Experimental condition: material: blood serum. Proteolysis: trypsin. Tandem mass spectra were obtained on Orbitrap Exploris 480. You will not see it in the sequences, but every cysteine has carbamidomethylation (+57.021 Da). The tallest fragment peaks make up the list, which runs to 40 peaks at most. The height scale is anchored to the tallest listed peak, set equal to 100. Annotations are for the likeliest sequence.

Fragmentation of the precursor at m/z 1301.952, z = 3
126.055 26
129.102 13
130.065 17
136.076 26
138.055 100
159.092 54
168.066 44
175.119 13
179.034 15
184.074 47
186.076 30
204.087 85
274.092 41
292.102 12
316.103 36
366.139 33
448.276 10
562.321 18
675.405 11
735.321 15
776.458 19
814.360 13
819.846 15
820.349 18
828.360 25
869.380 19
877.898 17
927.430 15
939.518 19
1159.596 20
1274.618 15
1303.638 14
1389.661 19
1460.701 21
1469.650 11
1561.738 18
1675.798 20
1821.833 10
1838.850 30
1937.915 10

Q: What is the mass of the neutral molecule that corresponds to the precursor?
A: Applying (m/z − 1.00728) × 3 yields 3902.834 Da.

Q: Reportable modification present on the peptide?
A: No modification to report.

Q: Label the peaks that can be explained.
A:
y4	448.28
y5 +N	562.32
y6 +L	675.41
y7 +T	776.46
y8 +Y	939.52
y10 +GY	1159.60
y11 +D	1274.62
y12 +D	1389.66
y13 +A	1460.70
y14 +T	1561.74
y15 +N	1675.80
y16 +Y	1838.85
y17 +V	1937.92
b11	1469.65
b11++	735.32
b12++ +W	828.36
b13++ +V	877.90
b14++ +V	927.43
y1-H2O	129.10
y16-NH3	1821.83
b12-NH3++	819.85
b13-NH3++	869.38
imm. Y	136.08
imm. W	159.09
b12-NH3++ iso1	820.35

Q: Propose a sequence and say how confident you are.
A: QELDNKYDWYNWVVLVYNTADDGYYTLNSLTK, almost certain

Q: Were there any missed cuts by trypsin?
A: 1, located after K6.

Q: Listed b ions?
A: b11, b12, b13 and b14.